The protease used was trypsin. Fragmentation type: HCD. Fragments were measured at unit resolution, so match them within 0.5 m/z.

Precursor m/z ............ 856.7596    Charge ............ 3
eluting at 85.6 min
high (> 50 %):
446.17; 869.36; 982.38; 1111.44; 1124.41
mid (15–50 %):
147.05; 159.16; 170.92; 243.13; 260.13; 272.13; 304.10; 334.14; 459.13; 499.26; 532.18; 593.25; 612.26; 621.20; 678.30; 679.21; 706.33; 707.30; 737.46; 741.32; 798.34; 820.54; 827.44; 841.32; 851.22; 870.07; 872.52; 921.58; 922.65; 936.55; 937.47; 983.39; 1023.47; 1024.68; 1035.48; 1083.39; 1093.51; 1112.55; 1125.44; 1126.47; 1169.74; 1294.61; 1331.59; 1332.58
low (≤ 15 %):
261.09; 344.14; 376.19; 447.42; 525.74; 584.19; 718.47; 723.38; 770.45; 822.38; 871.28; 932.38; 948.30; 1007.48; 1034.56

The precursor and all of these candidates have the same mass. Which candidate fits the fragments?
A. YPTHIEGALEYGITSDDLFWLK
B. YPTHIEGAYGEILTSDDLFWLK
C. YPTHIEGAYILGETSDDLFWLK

A, peptide YPTHIEGALEYGITSDDLFWLK.

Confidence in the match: 0.85
Could also be: YPTHIEGALEYGITSDDIFWLK (confidence 0.15)
Fragment assignments (best match): y1 = 147.05 | y2 = 260.13 | y3 = 446.17 | y4 = 593.25 | y5 = 706.33 | y7 = 936.55 | y8 = 1023.47 | y9 = 1124.41 | y11 = 1294.61 | y18++ = 1035.48 | b4 = 499.26 | b5 = 612.26 | b6 = 741.32 | b7 = 798.34 | b8 = 869.36 | b9 = 982.38 | b10 = 1111.44 | b12 = 1331.59 | b17++ = 932.38 | b3-H2O = 344.14 | b10-H2O = 1093.51 | a3 = 334.14 | y2-NH3 or b2-H2O = 243.13 | immonium W = 159.16 | y5 13C = 707.30 | y7 13C = 937.47 | b9 13C = 983.39 | b10 13C = 1112.55 | y9 13C = 1125.44 | b12 13C = 1332.58